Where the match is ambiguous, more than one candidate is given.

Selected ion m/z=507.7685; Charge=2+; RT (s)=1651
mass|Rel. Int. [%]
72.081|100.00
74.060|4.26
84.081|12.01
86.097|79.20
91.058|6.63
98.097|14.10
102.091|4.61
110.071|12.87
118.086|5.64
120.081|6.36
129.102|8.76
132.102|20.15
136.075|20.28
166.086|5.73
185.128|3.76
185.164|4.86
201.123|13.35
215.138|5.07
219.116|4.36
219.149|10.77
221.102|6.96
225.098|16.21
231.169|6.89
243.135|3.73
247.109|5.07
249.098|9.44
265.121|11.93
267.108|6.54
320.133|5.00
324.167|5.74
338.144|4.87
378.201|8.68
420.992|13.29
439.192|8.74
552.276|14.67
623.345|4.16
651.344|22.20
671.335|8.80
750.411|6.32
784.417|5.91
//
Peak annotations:
| m/z | ion |
|---|---|
| 118.086 | y1+ +V |
| 265.121 | y2+ +M(ox) |
| 225.098 | b2+ +SH |
| 324.167 | b3+ +V |
| 439.192 | b4+ +D |
| 552.276 | b5+ +L |
| 651.344 | b6+ +V |
| 750.411 | b7+ +V |
| 201.123 | y2-CH4SO+ |
| 247.109 | y2-H2O+ |
| 623.345 | a6+ |
| 72.081 | imm. V |
| 86.097 | imm. L/I |
| 110.071 | imm. H |
Hits: {"SHVDLVVM(ox)V": "99%"}
Theoretical neutral mass: 1013.5216 Da
Error: +0.9 ppm
Share of listed intensity explained: 59%
Cleavages seen: 7 of 8
Protein match: Serine--tRNA ligase, cytoplasmic (SARS1, P49591)
Taxon: Homo sapiens
Precursor neutral mass: 1013.522 Da
Order taken from the database: S1-H2

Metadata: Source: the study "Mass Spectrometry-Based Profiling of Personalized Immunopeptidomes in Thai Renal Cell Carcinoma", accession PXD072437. Sample source (organism): Homo sapiens. Immunopeptidomes of renal cell carcinoma tumours from 13 patients were profiled to find tumour-specific HLA class I ligands and neoantigens. Patient exome sequencing gave personalised protein databases. Peptides were identified by database search and de novo sequencing, and each tumour's peptides were fractionated and run as a fraction series. Sample conditions: material: kidney tumour tissue; clinical group: renal cell carcinoma; extract: HLA class I immunopeptides (W6/32 immunoprecipitation); fraction: 6. Protease: none. MS/MS acquired on Q Exactive HF.